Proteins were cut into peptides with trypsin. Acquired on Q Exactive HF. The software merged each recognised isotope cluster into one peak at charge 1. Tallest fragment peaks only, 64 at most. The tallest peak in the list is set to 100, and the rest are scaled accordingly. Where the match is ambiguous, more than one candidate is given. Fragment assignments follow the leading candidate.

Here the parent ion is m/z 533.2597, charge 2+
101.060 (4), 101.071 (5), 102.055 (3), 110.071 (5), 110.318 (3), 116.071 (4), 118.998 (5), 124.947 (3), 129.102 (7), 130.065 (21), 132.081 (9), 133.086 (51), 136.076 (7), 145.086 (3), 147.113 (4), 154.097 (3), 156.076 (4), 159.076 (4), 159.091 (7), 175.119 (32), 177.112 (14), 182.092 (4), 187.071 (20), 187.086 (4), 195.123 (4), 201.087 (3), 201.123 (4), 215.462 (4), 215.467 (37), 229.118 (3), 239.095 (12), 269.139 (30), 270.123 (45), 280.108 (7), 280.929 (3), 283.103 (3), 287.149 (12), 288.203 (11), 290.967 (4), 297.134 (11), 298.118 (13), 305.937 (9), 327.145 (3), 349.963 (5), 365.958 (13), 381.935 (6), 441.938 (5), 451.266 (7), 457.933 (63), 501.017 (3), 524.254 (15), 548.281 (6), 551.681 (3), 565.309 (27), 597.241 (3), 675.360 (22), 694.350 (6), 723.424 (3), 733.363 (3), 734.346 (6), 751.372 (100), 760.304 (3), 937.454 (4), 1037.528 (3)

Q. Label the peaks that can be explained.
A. 175.12 = y1+; 288.20 = y2+; 451.27 = y3+; 565.31 = y4+; 694.35 = y5+; 751.37 = y6+; 937.45 = y7+; 548.28 = y4-NH3+; 733.36 = y6-H2O+; 734.35 = y6-NH3+; 297.13 = b2-H2O+; 298.12 = b2-NH3+; 597.24 = b5-H2O+; 760.30 = b6-H2O+; 101.07 = a1+; 287.15 = a2+; 524.25 = precursor-H2O++; 102.06 = E immonium; 136.08 = Y immonium; 159.09 = W immonium

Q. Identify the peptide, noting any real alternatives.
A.
1. QWGENYLR | very high

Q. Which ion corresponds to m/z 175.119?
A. The ion y1+ accounts for m/z 175.119: the last residue (R), charge 1+.

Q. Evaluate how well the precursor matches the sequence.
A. The theoretical value, m/z 533.2592, yields a relative error of +0.8 ppm.